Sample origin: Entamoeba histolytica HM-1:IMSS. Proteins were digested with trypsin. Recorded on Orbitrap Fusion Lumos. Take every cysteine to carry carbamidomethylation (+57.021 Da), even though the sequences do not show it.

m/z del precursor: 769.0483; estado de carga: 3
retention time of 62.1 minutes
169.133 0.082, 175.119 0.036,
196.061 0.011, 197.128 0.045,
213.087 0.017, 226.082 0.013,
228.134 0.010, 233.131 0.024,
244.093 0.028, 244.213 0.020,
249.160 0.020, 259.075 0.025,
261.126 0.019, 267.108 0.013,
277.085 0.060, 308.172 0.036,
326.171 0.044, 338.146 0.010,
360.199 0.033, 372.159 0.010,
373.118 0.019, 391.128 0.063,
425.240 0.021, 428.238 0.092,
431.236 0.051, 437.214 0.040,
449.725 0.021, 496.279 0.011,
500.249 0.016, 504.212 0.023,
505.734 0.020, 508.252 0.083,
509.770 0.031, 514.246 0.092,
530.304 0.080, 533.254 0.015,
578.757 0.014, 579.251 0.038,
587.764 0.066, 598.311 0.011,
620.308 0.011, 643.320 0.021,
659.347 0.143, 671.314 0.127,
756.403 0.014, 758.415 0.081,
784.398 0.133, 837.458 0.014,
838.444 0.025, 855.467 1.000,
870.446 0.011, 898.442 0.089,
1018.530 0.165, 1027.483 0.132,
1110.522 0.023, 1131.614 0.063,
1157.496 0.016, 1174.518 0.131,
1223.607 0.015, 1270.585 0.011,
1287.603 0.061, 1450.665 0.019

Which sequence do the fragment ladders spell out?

Converting the precursor at m/z 769.0483 (3+) to neutral mass gives 2304.123 Da.

y series, read from the C-terminus, starting from water plus a proton (19.018):
y1 175.119: +156.101 = R
y3 360.199: +185.080 = possibly A + N, or G + Q (order not shown)
y4 431.236: +71.037 = A
y5 530.304: +99.068 = V
y6 659.347: +129.043 = E
y7 758.415: +99.068 = V
y8 855.467: +97.052 = P
y9 1018.530: +163.063 = Y
y10 1131.614: +113.084 = L/I
Delta mass, final y ion to intact peptide (MH+): 1173.52 = a gap of unknown composition

b fragments, read from the N-terminus, starting with one proton (1.007):
b ion 308.172: +307.165 = a gap of unknown composition
b ion 437.214: +129.042 = E
b ion 508.252: +71.038 = A
b ion 671.314: +163.062 = Y
b ion 784.398: +113.084 = L/I
b ion 898.442: +114.044 = N
b ion 1027.483: +129.041 = E
b ion 1174.518: +147.035 = M(+15.99)
b ion 1287.603: +113.085 = L/I
b ion 1450.665: +163.062 = Y

The steps fix [gap 307.165]EAYLNEM[Oxidation]LYPVEVA[gap 185.080]R, where a mass stands for residues that they leave open. Leu and Ile weigh the same, so both are written L.

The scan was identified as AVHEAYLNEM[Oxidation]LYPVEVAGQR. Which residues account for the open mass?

307.165 Da is AVH, whose residues add up to 307.164.
185.080 Da is GQ, whose residues add up to 185.080.
The peptide's calculated mass is 2304.121 Da.

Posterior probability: 99%
What each peak is: 169.133 (int PV-CO); 175.119 (y1); 197.128 (int PV); 226.082 (int NE-H2O); 228.134 (int LN); 233.131 (int M[Oxidation]L-CO); 244.093 (int NE); 259.075 (int EM[Oxidation]-H2O); 261.126 (int M[Oxidation]L); 267.108 (int HE); 277.085 (int EM[Oxidation]); 308.172 (b3); 326.171 (int PVE); 338.146 (int HEA); 360.199 (y3); 373.118 (int NEM[Oxidation]-H2O); 391.128 (int NEM[Oxidation]); 425.240 (int PVEV); 428.238 (y8++); 431.236 (y4); 437.214 (b4); 449.725 (b8++); 496.279 (int PVEVA); 504.212 (int LNEM[Oxidation]); 505.734 (b9-NH3++); 508.252 (b5); 509.770 (y9++); 514.246 (b9++); 530.304 (y5); 578.757 (b10-H2O++); 579.251 (b10-NH3++); 587.764 (b10++); 643.320 (a6); 659.347 (y6); 671.314 (b6); 756.403 (a7); 758.415 (y7); 784.398 (b7); 837.458 (y8-H2O); 838.444 (y8-NH3); 855.467 (y8); 870.446 (a8); 898.442 (b8); 1018.530 (y9); 1027.483 (b9); 1110.522 (b10-CH4SO); 1131.614 (y10); 1157.496 (b10-NH3); 1174.518 (b10); 1223.607 (b11-CH4SO); 1270.585 (b11-NH3); 1287.603 (b11); 1450.665 (b12)